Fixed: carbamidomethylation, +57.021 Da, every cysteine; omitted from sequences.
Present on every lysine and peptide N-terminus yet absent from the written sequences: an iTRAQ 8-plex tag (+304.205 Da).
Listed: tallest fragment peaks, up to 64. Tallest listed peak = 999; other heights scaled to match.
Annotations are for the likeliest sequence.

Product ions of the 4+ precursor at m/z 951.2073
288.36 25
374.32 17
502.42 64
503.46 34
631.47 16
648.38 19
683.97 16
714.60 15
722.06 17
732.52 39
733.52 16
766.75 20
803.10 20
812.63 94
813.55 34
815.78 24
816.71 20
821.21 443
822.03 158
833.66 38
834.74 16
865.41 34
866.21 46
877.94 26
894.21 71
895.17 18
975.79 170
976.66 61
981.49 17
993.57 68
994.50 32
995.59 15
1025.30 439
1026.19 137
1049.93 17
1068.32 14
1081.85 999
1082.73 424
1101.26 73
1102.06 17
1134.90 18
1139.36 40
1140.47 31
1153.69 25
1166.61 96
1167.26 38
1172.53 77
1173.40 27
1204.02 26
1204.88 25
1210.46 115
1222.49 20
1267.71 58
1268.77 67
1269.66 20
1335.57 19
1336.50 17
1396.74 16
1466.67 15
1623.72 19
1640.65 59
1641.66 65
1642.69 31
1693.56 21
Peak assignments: 288.36 -> y2; 502.42 -> y4; 732.52 -> y6; 833.66 -> y7; 993.57 -> y8; 1153.69 -> y9; 1267.71 -> y10; 1640.65 -> y13; 821.21 -> y13++; 865.41 -> b13++; 894.21 -> b14++; 975.79 -> b15++; 1025.30 -> b16++; 1081.85 -> b17++; 1204.02 -> b19++; 1210.46 -> y20-H2O++; 1166.61 -> a8; 733.52 -> y6 M+1; 834.74 -> y7 M+1; 994.50 -> y8 M+1
Putative peptide: VADEM(ox)DVNIGHEVGYVIPFENCCTTETILR - near certain, 99%
Modifications: oxidation on M5
Elemental formula: C156[13C]7H257N42[15N]O55S3
Monoisotopic mass: 3800.8003 Da
Error: -0.0 ppm
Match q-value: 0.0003
Precursor neutral mass: 3800.800 Da

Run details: The sample material stems from Rattus rattus. Conditions of this sample: material: INS-1E insulinoma cells; strain: INS-1E. The protease used was trypsin. MS instrument: LTQ Orbitrap Velos | fragmentation: CID. Expect fragment mass errors of up to 0.5 m/z.